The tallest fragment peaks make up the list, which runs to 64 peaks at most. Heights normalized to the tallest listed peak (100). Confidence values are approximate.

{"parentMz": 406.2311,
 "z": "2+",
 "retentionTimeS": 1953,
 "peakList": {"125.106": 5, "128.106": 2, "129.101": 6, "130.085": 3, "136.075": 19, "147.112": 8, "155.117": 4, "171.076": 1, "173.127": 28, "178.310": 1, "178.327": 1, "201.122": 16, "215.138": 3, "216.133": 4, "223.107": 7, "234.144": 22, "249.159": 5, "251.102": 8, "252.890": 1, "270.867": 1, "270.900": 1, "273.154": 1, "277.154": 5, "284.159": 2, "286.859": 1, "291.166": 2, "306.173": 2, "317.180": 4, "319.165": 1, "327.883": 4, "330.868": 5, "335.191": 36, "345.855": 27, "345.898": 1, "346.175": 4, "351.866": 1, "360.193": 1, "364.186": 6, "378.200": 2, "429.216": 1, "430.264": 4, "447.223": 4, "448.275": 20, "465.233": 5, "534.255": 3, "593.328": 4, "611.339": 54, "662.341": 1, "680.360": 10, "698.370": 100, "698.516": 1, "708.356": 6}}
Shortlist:
1. LSYLTSK	very strong, 99%
PTMs: none | Molecular formula: C37H62N8O12 | Theoretical neutral mass: 810.4487 Da | Precursor mass error: -1.3 ppm | Bond coverage: 6 of 6 | Measured neutral mass: 810.448 Da | Cleavage: one end was not made by the enzyme
Assigned peaks:
y(1)-H2O: 129.101
y(1)-NH3: 130.085
imm(Y): 136.075
y(1): 147.112
a(2): 173.127
b(2): 201.122
int LT: 215.138
y(2)-H2O: 216.133
int SY-CO: 223.107
y(2): 234.144
int YL-CO: 249.159
int SY: 251.102
int YL: 277.154
y(5)++: 306.173
y(3)-H2O: 317.180
y(3): 335.191
b(3)-H2O: 346.175
int YLT-H2O: 360.193
b(3): 364.186
int YLT: 378.200
y(4)-H2O: 430.264
y(4): 448.275
int SYLT: 465.233
y(5)-H2O: 593.328
y(5): 611.339
y(6)-H2O: 680.360
y(6): 698.370

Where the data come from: Organisms in this study: Yarrowia lipolytica and Rhodotorula toruloides. The sample: strain: IFO0880; material: cells; method: label-free data-dependent acquisition, Orbitrap Fusion Lumos. Protein digestion was performed with trypsin. Fragmentation | HCD.